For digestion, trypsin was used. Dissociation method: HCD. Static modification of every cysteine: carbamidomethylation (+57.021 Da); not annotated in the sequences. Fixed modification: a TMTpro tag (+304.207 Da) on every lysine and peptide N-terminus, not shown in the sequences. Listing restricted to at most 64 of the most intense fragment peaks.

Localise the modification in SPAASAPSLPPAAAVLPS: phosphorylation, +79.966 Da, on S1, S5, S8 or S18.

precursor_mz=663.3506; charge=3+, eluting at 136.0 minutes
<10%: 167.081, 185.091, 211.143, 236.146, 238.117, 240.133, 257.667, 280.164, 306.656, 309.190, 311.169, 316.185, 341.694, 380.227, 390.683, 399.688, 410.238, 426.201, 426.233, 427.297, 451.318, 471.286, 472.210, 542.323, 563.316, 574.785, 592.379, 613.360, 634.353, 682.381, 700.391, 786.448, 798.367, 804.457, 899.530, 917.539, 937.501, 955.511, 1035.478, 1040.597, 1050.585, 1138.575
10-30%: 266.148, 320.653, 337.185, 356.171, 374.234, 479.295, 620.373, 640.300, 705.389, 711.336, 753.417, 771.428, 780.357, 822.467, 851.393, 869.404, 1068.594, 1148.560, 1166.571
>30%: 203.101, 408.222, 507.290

Checked against b1 at 472.210, b3 at 640.300 and b4 at 711.336: S1 fits, no fit for S5. The assignment to S1 agrees with b3 at 640.300, b4 at 711.336 and b6 at 869.404, while the assignment to S8 does not. y2 at 203.101, b3 at 640.300 and b4 at 711.336 can be matched with the modification on S1, but not with it on S18. The peptide is S[Phospho]PAASAPSLPPAAAVLPS, with the modification on S1.

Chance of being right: 0.99
Marked peaks: 185.091 is y2-H2O | 203.101 is y2 | 211.143 is int LP | 240.133 is int PAA | 266.148 is int PPA | 311.169 is int PAAA | 316.185 is y3 | 337.185 is int PPAA | 408.222 is int PPAAA | 410.238 is int PAAAV | 471.286 is b2-H3PO4 | 472.210 is b1 | 507.290 is int PPAAAV | 542.323 is b3-H3PO4 | 563.316 is int PSLPPA | 613.360 is b4-H3PO4 | 640.300 is b3 | 700.391 is b5-H3PO4 | 711.336 is b4 | 771.428 is b6-H3PO4 | 780.357 is b5-H2O | 798.367 is b5 | 804.457 is y9-H2O | 822.467 is y9 | 851.393 is b6-H2O | 869.404 is b6 | 917.539 is y10-H2O | 955.511 is b8-H3PO4 | 1035.478 is b8-H2O | 1068.594 is b9-H3PO4 | 1138.575 is a9 | 1148.560 is b9-H2O | 1166.571 is b9